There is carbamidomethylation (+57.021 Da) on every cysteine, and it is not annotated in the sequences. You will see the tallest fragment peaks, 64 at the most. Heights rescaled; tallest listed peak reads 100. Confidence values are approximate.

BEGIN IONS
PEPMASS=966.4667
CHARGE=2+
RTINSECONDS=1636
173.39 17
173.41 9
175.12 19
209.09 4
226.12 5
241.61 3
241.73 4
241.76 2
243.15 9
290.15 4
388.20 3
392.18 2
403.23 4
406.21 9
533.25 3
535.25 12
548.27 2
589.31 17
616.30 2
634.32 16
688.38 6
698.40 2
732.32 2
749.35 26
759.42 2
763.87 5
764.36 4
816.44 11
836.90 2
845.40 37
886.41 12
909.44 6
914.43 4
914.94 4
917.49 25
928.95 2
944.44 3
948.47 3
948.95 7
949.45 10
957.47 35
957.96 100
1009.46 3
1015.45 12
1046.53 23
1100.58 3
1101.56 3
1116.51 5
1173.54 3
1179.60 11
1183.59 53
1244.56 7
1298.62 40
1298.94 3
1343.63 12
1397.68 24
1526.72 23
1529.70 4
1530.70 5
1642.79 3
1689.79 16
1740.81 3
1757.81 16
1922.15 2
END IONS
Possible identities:
* NKYEVDHETGAVWLDR	99%
Formula: C85H126N24O28 | Calculated monoisotopic mass: 1930.9173 Da | Share of listed intensity explained: 84% | Backbone bonds with an ion: 15 of 15 | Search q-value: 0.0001 | Species: Ferrimicrobium acidiphilum | Precursor neutral mass: 1930.919 Da
Fragment ions: 175.12 -> y(1), 226.12 -> b(2)-NH3, 243.15 -> b(2), 290.15 -> y(2), 388.20 -> b(3)-H2O, 392.18 -> internal-YEV, 403.23 -> y(3), 406.21 -> b(3), 535.25 -> b(4), 589.31 -> y(4), 634.32 -> b(5), 688.38 -> y(5), 732.32 -> b(6)-NH3, 749.35 -> b(6), 759.42 -> y(6), 763.87 -> y(13) 2+, 816.44 -> y(7), 845.40 -> y(14) 2+, 886.41 -> b(7), 909.44 -> y(15) 2+, 917.49 -> y(8), 957.47 -> p-H2O 2+, 957.96 -> p-NH3 2+, 1015.45 -> b(8), 1046.53 -> y(9), 1116.51 -> b(9), 1183.59 -> y(10), 1244.56 -> b(11), 1298.62 -> y(11), 1343.63 -> b(12), 1397.68 -> y(12), 1526.72 -> y(13), 1529.70 -> b(13), 1530.70 -> b(13) isotope, 1642.79 -> b(14), 1689.79 -> y(14), 1757.81 -> b(15)

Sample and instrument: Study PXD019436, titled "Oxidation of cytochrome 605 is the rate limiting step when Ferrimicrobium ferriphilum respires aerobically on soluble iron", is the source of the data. Species: Ferrimicrobium acidiphilum DSM 19497. Recorded for this sample: run type: fraction series; strain: DSM 19497; material: cells; fraction: basic reverse phase fraction 06. Proteolytic enzyme: trypsin. Precursors were fragmented using HCD; instrument: Orbitrap Fusion.